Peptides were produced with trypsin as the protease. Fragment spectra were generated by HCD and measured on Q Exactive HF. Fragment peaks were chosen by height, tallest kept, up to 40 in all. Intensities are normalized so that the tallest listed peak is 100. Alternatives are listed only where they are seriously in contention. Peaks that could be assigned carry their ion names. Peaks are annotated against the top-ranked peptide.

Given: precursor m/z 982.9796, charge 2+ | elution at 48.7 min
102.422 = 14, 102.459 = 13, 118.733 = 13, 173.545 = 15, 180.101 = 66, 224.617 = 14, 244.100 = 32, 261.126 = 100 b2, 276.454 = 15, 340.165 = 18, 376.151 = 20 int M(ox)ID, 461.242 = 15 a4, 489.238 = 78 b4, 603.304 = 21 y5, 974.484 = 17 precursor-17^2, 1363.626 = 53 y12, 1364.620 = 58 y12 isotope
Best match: IM(ox)IDIPFSNTVDTPEEK - fairly high, 90%
Explained intensity: 65% | Cleavages seen: 4 of 16 | Observed mass: 1963.945 Da | Order not shown by the fragments: I1-M2, I3-D4, P6-D12, T13-K17